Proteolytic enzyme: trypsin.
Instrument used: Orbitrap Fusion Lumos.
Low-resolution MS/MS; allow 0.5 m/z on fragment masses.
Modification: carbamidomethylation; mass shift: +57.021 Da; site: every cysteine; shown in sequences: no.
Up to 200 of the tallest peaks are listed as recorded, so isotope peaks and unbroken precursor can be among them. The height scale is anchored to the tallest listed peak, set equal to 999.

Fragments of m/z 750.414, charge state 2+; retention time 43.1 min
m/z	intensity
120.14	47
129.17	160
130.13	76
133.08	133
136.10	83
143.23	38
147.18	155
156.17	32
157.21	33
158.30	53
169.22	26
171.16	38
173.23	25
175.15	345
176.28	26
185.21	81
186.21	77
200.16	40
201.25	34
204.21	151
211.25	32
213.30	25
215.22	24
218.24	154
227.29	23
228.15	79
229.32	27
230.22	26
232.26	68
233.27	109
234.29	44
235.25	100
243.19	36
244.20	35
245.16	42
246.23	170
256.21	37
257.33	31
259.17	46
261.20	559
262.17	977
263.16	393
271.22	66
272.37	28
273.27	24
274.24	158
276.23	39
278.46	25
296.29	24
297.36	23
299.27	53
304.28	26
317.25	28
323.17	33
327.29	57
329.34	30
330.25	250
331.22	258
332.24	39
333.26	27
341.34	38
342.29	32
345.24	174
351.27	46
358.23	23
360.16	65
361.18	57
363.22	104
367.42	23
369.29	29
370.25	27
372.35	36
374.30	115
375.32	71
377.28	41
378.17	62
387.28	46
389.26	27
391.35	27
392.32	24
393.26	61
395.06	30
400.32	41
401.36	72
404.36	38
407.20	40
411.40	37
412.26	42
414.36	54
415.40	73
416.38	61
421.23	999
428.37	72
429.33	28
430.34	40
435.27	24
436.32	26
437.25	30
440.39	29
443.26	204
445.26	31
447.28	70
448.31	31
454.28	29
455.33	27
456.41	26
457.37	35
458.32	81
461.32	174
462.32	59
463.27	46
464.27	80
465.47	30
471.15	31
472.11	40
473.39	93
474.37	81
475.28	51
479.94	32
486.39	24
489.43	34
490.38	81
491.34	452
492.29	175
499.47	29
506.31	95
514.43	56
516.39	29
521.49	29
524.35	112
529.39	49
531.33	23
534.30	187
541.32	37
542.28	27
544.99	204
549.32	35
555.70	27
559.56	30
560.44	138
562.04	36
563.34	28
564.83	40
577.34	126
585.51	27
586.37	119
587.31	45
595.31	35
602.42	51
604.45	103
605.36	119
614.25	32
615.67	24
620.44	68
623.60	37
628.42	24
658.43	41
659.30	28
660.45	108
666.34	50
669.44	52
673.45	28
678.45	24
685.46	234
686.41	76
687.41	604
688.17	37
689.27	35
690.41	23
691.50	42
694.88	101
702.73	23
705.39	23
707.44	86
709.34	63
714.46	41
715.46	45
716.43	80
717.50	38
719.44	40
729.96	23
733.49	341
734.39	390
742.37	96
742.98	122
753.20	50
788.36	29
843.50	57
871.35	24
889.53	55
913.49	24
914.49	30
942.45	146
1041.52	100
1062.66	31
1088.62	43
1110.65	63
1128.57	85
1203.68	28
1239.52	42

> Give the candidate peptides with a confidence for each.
{"IFEAIIAGNPIDAR": "high"}

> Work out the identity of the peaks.
120.14 immonium F, 157.21 y1-H2O, 175.15 y1, 233.27 a2, 243.19 b2-H2O, 246.23 y2, 261.20 b2, 443.26 b4-H2O, 461.32 b4, 462.32 b4 isotope, 669.44 b6-H2O, 685.46 y6, 686.41 y6 isotope, 687.41 b6, 742.37 y7, 1110.65 y11

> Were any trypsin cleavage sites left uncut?
No.

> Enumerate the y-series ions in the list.
y1, y2, y6, y7 and y11.

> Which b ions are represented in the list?
b2, b4 and b6.

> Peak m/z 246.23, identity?
mz=246.23; ion=y2; description=the last 2 residues (AR), charge 1+